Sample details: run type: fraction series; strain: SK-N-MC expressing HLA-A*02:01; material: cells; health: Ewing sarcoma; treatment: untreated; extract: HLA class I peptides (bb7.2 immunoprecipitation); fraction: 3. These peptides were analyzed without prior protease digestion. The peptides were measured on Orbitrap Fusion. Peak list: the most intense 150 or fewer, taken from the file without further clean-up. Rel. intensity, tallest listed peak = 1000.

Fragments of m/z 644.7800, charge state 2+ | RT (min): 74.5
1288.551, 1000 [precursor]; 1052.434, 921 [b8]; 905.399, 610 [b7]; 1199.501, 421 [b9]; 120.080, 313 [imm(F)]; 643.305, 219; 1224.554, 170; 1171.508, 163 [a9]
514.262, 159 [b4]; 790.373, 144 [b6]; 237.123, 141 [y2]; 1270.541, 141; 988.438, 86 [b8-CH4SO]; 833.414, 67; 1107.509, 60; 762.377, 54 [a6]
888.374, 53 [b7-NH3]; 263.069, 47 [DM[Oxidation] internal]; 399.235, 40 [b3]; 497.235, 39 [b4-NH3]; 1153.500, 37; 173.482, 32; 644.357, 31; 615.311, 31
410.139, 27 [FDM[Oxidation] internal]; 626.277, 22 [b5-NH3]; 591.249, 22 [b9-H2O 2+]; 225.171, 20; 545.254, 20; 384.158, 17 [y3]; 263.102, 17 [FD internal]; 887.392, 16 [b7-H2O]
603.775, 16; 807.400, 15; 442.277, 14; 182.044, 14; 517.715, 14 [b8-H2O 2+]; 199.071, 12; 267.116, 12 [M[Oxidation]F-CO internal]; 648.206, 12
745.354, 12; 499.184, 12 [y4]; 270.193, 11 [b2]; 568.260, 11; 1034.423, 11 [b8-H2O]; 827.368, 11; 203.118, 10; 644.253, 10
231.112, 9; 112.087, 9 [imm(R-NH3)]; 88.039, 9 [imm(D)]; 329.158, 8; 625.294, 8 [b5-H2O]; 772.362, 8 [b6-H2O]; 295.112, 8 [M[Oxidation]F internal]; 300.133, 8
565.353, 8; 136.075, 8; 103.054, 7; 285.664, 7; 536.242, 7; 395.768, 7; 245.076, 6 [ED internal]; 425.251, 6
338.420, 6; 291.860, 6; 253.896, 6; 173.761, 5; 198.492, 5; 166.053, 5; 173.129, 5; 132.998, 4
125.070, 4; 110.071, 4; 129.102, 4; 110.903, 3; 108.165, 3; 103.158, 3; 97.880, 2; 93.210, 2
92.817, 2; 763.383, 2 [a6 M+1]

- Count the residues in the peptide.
  Length: 10 residues.

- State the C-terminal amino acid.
  Alanine [A].

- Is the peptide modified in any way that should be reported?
  Yes, as follows: oxidation on M8.

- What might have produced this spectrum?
  RLEDEFDM[Oxidation]FA
Certainty: 0.99

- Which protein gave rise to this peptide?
  Target of Myb1 membrane trafficking protein (TOM1, O60784), residues 361 to 370.

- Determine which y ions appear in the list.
  y2, y3 and y4.

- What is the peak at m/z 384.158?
  Ion y3 is the peak at m/z 384.158: the last 3 residues (MFA), charge 1+.